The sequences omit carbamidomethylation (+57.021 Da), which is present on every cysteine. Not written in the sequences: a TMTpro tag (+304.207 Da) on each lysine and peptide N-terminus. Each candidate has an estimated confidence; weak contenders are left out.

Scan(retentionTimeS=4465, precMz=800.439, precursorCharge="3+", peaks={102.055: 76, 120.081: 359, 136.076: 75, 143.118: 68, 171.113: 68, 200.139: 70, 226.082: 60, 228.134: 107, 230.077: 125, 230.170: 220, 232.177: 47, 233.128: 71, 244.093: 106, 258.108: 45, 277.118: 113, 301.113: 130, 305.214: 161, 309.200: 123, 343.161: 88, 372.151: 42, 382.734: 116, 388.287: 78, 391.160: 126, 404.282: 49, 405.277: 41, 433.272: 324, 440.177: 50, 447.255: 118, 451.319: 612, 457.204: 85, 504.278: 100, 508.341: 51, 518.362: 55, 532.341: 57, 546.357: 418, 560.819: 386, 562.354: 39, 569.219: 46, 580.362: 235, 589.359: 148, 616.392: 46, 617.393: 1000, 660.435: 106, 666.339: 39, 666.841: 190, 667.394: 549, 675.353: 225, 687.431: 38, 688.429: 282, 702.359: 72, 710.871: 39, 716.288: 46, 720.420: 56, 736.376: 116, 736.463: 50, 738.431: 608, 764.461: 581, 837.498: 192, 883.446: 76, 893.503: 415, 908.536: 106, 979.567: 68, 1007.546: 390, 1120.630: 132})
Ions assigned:
451.319: y1 +K
580.362: y2 +E
667.394: y3 +S
738.431: y4 +A
837.498: y5 +V
908.536: y6 +A
979.567: y7 +A
433.272: b1 +Q
546.357: b2 +I
617.393: b3 +A
764.461: b4 +F
893.503: b5 +E
1007.546: b6 +N
1120.630: b7 +L
562.354: y2-H2O
720.420: y4-H2O
883.446: y14-NH3++
405.277: a1
518.362: a2
736.463: a4
143.118: internal AV-CO
171.113: internal AV
200.139: internal NL-CO
226.082: internal EN-H2O
228.134: internal NL
230.077: internal ND
244.093: internal EN
258.108: internal DAA
277.118: internal FE
301.113: internal NDA
343.161: internal LND
372.151: internal NDAA
391.160: internal FEN
457.204: internal NLND
102.055: Imm-E
120.081: Imm-F
305.214: whole tag
Shortlist:
#1 QIAFENLNDAAAVASEK 0.99
Mods: only the fixed ones | Share of listed intensity explained: 73% | Bonds covered: 14 of 16 | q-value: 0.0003 | Stretches of unproven order: N8-A10

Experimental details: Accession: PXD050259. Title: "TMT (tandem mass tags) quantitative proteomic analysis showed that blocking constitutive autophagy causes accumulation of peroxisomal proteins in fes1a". Sample origin: Arabidopsis thaliana. Recorded for this sample: material: seedlings; medium: MS solid medium. Proteins were proteolysed with trypsin. MS/MS on Q Exactive HF, fragmentation by HCD.